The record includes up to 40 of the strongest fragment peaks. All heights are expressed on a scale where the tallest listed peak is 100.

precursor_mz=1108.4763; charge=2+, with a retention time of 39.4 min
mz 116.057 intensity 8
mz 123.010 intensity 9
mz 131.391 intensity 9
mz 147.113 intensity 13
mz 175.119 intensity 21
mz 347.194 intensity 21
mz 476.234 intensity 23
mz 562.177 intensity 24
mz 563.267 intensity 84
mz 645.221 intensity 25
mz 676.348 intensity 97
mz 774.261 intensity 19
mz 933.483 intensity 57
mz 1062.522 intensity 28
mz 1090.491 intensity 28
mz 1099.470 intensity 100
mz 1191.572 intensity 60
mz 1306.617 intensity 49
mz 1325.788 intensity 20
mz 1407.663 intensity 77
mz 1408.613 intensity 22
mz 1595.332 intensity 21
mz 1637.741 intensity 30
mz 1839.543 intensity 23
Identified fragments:
y_1: 147.113
y_3: 347.194
y_4: 476.234
y_5: 563.267
y_6: 676.348
y_9: 933.483
y_10: 1062.522
y_11: 1191.572
y_12: 1306.617
y_13: 1407.663
y_15: 1637.741
b_5-NH3: 562.177
prec-H2O(2+): 1099.470
Putative IDs: {"QSSEM[Oxidation]TETDEESGILSEAEK": "firm, 99%"}
Modified residues: oxidation on M5; Chemical formula: C87H142N22O43S; Calculated mass: 2214.9322 Da; Precursor mass error: +2.6 ppm; Share of listed intensity explained: 76%; Bonds covered: 11 of 19; Taxon: Homo sapiens; Observed mass: 2214.938 Da

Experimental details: Sample from Homo sapiens. Proteolysis was carried out with trypsin. Fragmentation used: HCD.